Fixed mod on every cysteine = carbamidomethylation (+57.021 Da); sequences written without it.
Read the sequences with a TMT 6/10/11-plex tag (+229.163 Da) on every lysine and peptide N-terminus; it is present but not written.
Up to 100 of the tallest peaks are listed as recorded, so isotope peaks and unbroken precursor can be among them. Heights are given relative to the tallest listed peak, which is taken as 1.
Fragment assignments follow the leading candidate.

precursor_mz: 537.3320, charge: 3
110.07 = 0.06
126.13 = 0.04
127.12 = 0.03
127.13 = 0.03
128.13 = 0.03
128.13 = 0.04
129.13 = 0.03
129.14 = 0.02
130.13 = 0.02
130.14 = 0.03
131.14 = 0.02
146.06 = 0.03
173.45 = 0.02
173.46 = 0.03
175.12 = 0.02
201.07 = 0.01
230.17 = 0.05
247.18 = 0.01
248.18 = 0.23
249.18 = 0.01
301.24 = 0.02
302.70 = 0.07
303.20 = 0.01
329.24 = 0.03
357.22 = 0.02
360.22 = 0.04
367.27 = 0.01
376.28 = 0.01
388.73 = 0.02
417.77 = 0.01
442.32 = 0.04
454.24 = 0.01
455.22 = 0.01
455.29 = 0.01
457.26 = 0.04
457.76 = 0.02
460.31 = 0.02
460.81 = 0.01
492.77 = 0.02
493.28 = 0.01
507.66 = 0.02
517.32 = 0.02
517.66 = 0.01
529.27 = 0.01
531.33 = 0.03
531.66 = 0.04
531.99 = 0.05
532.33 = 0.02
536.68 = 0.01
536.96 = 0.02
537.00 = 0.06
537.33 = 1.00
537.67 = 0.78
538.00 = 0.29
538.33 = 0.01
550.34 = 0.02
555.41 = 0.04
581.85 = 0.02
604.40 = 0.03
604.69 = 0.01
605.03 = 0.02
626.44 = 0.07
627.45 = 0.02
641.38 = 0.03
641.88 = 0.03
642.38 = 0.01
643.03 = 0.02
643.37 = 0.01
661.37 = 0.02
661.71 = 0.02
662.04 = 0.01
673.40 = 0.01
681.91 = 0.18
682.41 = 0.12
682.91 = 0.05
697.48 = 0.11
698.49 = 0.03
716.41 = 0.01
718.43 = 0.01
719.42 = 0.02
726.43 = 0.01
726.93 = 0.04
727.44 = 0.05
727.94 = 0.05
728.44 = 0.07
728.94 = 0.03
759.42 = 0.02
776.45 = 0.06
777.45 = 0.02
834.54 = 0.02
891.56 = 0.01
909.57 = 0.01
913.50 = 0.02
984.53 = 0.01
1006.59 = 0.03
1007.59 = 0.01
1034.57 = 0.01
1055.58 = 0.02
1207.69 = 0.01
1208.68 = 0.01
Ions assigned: 175.12 -> y1, 776.45 -> y4, 388.73 -> y4^2, 913.50 -> y5, 457.26 -> y5^2, 697.48 -> b4, 834.54 -> b5, 417.77 -> b5^2, 718.43 -> b8^2, 759.42 -> y4-NH3, 531.33 -> prec-H2O^3, 531.66 -> prec-NH3^3, 537.33 -> prec^3, 110.07 -> immonium H, 230.17 -> whole tag, 126.13 -> reporter, 127.12 -> reporter, 127.13 -> reporter, 128.13 -> reporter, 128.13 -> reporter, 129.13 -> reporter, 129.14 -> reporter, 130.13 -> reporter, 130.14 -> reporter, 131.14 -> reporter, 457.76 -> y5^2 13C, 531.99 -> prec-NH3^3 13C, 532.33 -> prec-NH3^3 13C2, 537.67 -> prec^3 13C, 538.00 -> prec^3 13C2, 538.33 -> prec^3 13C3, 698.49 -> b4 13C, 777.45 -> y4 13C
Plausible peptides: {"IQLIHDEKR": "70%"}
Precursor neutral mass: 1608.974 Da

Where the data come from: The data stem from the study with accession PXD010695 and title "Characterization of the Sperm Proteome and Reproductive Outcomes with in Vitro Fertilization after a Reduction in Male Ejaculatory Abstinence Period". Sample source (organism): Homo sapiens. Experimental condition: material: sperm from semen; clinical group: normal. Enzyme: trypsin. Mass spectrometer: Orbitrap Fusion. Fragmentation method: HCD.